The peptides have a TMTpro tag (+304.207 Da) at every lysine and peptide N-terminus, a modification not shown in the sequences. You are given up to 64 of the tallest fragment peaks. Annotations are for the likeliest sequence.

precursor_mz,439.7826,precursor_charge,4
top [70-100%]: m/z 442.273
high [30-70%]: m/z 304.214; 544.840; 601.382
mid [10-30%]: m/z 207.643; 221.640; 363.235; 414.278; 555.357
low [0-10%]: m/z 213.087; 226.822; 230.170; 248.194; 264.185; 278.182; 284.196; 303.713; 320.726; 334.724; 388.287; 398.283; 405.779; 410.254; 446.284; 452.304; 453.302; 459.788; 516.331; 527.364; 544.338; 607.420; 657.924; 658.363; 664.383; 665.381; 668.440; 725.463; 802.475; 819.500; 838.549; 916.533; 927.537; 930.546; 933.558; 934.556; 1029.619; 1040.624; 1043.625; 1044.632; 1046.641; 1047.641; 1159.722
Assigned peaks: 213.09 -> PD internal, 221.64 -> b1++, 278.18 -> b2++, 284.20 -> ILG internal, 304.21 -> y2++, 334.72 -> b3++, 363.24 -> b4++, 410.25 -> y4++, 414.28 -> a1, 442.27 -> b1, 459.79 -> y5++, 516.33 -> y6++, 527.36 -> a2, 544.84 -> y7++, 555.36 -> b2, 601.38 -> y8++, 607.42 -> y2, 657.92 -> y9++, 668.44 -> b3, 725.46 -> b4, 802.48 -> y4-NH3, 819.50 -> y4, 838.55 -> b5
ID: HILGIVPDKR
Confidence in the match: very strong
Formula: C68[13C]14H140N18[15N]4O19 | Calculated mass: 1755.1016 Da | Matched intensity: 75% | Bonds covered: 7 of 9 | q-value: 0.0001 | Protein's organism: Bdellovibrio bacteriovorus | Observed mass: 1755.101 Da | Order taken from the database: P7-D8, K9-R10

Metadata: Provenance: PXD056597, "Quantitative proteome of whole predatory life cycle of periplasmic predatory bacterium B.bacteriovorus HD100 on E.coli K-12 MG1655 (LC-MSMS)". This sample is of Bdellovibrio bacteriovorus HD100 origin. Sample details: strain: HD100 and K-12 MG1655; material: cell pellet; genotype: wild type; medium: Ca/HEPES buffer. Protein cleavage by trypsin. Instrument: Orbitrap Fusion Lumos.